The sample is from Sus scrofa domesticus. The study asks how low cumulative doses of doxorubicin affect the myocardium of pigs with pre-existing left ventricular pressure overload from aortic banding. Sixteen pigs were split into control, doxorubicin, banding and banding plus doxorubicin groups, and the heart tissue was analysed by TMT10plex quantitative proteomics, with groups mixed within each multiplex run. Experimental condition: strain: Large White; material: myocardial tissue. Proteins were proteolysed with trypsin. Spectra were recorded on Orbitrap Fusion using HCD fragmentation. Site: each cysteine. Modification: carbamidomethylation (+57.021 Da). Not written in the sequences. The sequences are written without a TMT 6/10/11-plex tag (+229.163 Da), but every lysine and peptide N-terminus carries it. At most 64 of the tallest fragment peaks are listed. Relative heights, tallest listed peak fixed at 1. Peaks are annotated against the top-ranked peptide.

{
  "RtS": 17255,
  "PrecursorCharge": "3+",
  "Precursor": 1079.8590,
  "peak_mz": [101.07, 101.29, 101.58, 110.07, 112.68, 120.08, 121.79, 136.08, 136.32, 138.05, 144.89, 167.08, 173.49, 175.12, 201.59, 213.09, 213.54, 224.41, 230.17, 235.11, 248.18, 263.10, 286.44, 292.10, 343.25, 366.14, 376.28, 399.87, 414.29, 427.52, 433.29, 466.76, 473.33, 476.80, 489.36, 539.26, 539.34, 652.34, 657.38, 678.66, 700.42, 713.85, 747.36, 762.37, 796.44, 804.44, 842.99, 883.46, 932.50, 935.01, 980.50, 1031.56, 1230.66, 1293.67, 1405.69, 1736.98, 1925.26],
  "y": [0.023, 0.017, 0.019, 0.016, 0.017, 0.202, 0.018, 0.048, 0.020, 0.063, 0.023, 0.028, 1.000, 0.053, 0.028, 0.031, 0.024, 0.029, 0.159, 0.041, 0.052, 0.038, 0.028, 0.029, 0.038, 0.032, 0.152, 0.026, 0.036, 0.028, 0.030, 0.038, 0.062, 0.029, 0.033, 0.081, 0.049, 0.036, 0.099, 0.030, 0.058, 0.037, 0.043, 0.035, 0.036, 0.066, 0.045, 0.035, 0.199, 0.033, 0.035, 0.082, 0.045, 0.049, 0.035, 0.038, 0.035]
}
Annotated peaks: y1 +R 175.12, y4 +SYN 539.26, y5 +L 652.34, y8 +NTL 980.50, b1 +I 343.25, b2 +A 414.29, b4 +EN 657.38, b5 +F 804.44, b6 +Q 932.50, b7 +V 1031.56, b9 +FD 1293.67, immonium Q 101.07, immonium F 120.08, immonium Y 136.08, intact tag 230.17
Peptide: IAENFQVFDFELSPEDM[+15.9949]NTLLSYNR
Confidence: good, 90%
Modifications: oxidation on M17
Elemental formula: C142[13C]4H218N33[15N]O47S
Calculated monoisotopic mass: 3236.5539 Da
Precursor error: +0.4 ppm
Matched intensity: 33%
Bond coverage: 11 of 24
Observed mass: 3236.555 Da
Stretches of unproven order: E3-N4, F8-D9, F10-M17, N18-L20, S22-N24